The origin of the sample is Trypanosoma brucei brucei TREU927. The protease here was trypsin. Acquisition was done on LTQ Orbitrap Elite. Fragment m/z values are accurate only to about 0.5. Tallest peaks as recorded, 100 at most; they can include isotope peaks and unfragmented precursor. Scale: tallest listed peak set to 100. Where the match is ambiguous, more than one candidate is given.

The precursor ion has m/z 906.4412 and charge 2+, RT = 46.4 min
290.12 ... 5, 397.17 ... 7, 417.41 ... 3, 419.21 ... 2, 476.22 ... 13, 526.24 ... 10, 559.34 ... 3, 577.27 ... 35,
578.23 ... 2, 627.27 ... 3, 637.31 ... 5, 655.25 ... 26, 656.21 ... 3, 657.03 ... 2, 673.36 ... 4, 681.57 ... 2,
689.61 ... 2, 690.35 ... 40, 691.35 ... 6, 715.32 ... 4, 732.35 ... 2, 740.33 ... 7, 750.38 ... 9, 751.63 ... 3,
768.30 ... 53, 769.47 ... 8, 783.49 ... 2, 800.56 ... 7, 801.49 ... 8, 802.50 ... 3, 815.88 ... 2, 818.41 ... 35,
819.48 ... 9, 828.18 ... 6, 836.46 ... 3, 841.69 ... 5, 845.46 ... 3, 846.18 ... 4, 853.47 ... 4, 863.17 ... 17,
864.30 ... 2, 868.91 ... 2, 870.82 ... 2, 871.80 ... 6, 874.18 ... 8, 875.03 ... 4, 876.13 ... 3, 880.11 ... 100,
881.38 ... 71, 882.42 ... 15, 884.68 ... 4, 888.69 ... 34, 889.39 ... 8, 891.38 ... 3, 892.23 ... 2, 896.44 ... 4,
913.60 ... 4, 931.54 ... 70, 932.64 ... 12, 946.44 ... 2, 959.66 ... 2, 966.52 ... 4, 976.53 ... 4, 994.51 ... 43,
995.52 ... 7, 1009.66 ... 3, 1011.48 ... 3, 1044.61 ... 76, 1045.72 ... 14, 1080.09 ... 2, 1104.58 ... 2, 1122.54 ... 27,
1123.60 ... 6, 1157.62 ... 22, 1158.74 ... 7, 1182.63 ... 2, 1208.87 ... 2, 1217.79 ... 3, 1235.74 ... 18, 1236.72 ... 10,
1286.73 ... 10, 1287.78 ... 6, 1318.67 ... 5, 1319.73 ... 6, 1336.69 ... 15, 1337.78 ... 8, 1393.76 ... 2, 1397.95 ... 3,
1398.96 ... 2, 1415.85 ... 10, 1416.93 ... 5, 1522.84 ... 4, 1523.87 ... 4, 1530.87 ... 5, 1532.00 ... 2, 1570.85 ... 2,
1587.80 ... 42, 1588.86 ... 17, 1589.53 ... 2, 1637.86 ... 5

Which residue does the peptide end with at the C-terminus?
Arginine, i.e. R.

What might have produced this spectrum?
{"SHGDEEIILQLTGEDR": 0.99}

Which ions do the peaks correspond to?
  290.12 y_2
  397.17 b_4
  419.21 y_3
  476.22 y_4
  526.24 b_5
  559.34 y_5-H2O
  577.27 y_5
  578.23 y_5 isotope
  627.27 a_6
  637.31 b_6-H2O
  655.25 b_6
  656.21 b_6 isotope
  673.36 y_6-NH3
  690.35 y_6
  691.35 y_6 isotope
  740.33 a_7
  750.38 b_7-H2O
  768.30 b_7
  769.47 b_7 isotope
  818.41 y_7
  819.48 y_7 isotope
  863.17 y_15 2+
  881.38 b_8
  882.42 b_8 isotope
  931.54 y_8
  932.64 y_8 isotope
  966.52 a_9
  976.53 b_9-H2O
  994.51 b_9
  995.52 b_9 isotope
  1044.61 y_9
  1045.72 y_9 isotope
  1104.58 b_10-H2O
  1122.54 b_10
  1123.60 b_10 isotope
  1157.62 y_10
  1158.74 y_10 isotope
  1235.74 b_11
  1236.72 b_11 isotope
  1286.73 y_11
  1287.78 y_11 isotope
  1318.67 b_12-H2O
  1319.73 b_12-NH3
  1336.69 b_12
  1337.78 b_12 isotope
  1393.76 b_13
  1415.85 y_12
  1416.93 y_12 isotope
  1522.84 b_14
  1523.87 b_14 isotope
  1530.87 y_13
  1532.00 y_13 isotope
  1570.85 y_14-NH3
  1587.80 y_14
  1588.86 y_14 isotope
  1637.86 b_15

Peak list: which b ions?
b4, b5, b6, b7, b8, b9, b10, b11, b12, b13, b14 and b15.